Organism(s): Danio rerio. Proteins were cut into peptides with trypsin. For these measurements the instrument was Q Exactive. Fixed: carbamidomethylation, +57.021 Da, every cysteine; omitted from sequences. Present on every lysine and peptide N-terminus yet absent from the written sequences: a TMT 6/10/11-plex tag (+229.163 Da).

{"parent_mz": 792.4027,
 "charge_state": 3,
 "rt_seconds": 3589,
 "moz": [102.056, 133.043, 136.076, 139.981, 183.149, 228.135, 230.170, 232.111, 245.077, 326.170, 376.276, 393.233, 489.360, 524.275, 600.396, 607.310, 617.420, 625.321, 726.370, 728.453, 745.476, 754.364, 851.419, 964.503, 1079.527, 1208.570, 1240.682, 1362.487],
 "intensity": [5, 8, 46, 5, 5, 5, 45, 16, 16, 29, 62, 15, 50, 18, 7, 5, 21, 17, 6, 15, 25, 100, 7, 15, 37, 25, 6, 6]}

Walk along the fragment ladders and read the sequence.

Precursor m/z 792.4027 at 3+ works out to 2374.186 Da neutral mass.

From the C-terminus, the y series, with water plus one proton (19.018) as its origin:
y1 376.276: +357.258 = K(+229.16)
y2 489.360: +113.084 = L/I
y3 617.420: +128.060 = Q
y4 745.476: +128.056 = Q
The last y ion falls 1629.72 short of MH+, which corresponds to a gap (residues unknown)

b series, reading in from the N-terminus, initial value a proton (1.007):
b1 393.233: +392.226 = Y with the terminal +229.16
b2 524.275: +131.042 = M
b3 625.321: +101.046 = T
b4 754.364: +129.043 = E
b5 851.419: +97.055 = P
b6 964.503: +113.084 = L/I
b7 1079.527: +115.024 = D
b8 1208.570: +129.043 = E

Between the cleavages of b 1208.570 and y 745.476, by the precursor mass: 422.15 = a gap (residues unknown)

These steps get as far as YMTEPLDE[gap 422.15]QQLK, leaving the gaps open. I and L are not distinguished.

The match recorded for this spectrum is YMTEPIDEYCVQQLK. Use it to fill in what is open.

YC(+57.02)V accounts for the 422.15 gap (calc. 422.162).
Whole peptide: calculated 2374.195 Da, measured 2374.186.

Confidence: confident, 99%
Interpreted peaks: 102.056 is Imm-E, 133.043 is Imm-C(cam), 136.076 is Imm-Y, 228.135 is int(VQ), 230.170 is whole tag, 245.077 is int(DE), 326.170 is int(PID), 376.276 is y1, 393.233 is b1, 489.360 is y2, 524.275 is b2, 600.396 is y3-17, 607.310 is b3-18, 617.420 is y3, 625.321 is b3, 726.370 is a4, 728.453 is y4-17, 745.476 is y4, 754.364 is b4, 851.419 is b5, 964.503 is b6, 1079.527 is b7, 1208.570 is b8